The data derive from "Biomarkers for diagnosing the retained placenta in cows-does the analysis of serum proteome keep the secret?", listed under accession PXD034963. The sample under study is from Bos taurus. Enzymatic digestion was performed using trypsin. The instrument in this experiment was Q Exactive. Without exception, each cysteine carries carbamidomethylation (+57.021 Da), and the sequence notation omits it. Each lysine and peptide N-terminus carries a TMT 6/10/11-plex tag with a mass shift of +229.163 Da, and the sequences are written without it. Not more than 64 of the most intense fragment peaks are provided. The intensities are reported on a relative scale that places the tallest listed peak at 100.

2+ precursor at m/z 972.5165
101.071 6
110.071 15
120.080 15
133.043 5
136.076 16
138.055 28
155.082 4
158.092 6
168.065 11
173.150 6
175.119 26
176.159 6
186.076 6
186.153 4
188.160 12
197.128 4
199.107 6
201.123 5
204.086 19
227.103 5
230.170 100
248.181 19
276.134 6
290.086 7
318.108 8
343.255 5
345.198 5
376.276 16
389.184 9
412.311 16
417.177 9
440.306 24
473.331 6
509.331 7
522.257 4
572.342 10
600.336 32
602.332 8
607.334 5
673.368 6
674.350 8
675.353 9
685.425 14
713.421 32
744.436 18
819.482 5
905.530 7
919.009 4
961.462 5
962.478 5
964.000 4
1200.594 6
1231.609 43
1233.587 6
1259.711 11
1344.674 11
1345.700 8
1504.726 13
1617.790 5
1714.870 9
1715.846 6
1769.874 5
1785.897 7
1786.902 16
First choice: PICLPCTEGSIQALR
Probability: 0.99
Modified residues: only the fixed ones | Monoisotopic mass: 1943.0171 Da | Precursor error: +0.7 ppm | Intensity explained: 47% | Bonds covered: 5 of 14 | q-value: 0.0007 | Species: Bos taurus | Observed mass: 1943.018 Da | Order not fixed by the main ion series: P1-I2, P5-E8, G9-L14
Marked peaks:
101.071  immonium Q
133.043  immonium C(cam)
158.092  y1-NH3
175.119  y1
230.170  tag ion
412.311  a2
440.306  b2
572.342  a3
600.336  b3
685.425  a4
713.421  b4
744.436  y7
964.000  precursor-NH3²⁺
1200.594  b8
1231.609  y11
1504.726  y13